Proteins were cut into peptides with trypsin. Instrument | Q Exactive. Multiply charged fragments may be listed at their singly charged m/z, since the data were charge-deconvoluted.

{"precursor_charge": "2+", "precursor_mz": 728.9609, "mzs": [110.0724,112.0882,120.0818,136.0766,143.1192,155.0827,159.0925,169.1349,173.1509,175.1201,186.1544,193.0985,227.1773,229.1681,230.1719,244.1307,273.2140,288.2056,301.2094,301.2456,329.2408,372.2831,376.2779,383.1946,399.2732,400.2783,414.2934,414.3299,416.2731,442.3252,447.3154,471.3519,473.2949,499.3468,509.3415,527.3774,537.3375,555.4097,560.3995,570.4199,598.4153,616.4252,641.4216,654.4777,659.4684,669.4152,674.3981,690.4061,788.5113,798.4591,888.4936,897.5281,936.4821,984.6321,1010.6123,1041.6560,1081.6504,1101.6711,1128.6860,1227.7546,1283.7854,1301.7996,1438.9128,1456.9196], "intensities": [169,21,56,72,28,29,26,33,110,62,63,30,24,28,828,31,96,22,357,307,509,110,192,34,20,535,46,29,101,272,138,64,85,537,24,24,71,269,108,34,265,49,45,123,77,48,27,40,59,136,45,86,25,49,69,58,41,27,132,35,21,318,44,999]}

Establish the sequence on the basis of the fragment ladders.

The precursor ion at m/z 728.9609 carries charge 2+, so its neutral mass is 1455.907 Da.

y-ion ladder, read starting at the C-terminus, from H2O plus a proton (19.018):
y1 376.2779: +357.2601 = K(+229.16)
y2 447.3154: +71.0375 = A
y3 560.3995: +113.0841 = L/I
y4 659.4684: +99.0689 = V
y5 788.5113: +129.0429 = E
y7 984.6321: +196.1208 = perhaps P + V (order unknown)
y8 1041.6560: +57.0239 = G
y9 1128.6860: +87.0300 = S
Last y -> MH+ (whole peptide): 328.23 = V with the terminal +229.16

Take a proton (1.007) as the start and read the b series from the N-terminus:
b1 329.2408: +328.2335 = V with the terminal +229.16
b2 416.2731: +87.0323 = S
b3 473.2949: +57.0218 = G
b5 669.4152: +196.1203 = perhaps P + V (order unknown)
b6 798.4591: +129.0439 = E
b7 897.5281: +99.0690 = V
b8 1010.6123: +113.0842 = L/I
b9 1081.6504: +71.0381 = A
How far from the last b ion to MH+ minus water? 357.25 = K(+229.16)

Reading, N- to C-terminus: (+229.16)-VSG(196.1203 Da)EVLAK(+229.16) (unresolved stretches are given as masses). Each L may be isoleucine.

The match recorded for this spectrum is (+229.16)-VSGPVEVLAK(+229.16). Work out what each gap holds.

PV accounts for the 196.1203 gap (calc. 196.121).
The whole peptide comes to 1455.907 Da, against 1455.907 measured.

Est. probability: 99%
Peak annotations: 230.1719: tag ion; 301.2456: a1; 329.2408: b1; 376.2779: y1; 383.1946: int. GPVE; 416.2731: b2; 447.3154: y2; 473.2949: b3; 560.3995: y3; 641.4216: a5; 659.4684: y4; 669.4152: b5; 788.5113: y5; 798.4591: b6; 897.5281: b7; 984.6321: y7; 1010.6123: b8; 1041.6560: y8; 1081.6504: b9; 1128.6860: y9; 1456.9196: prec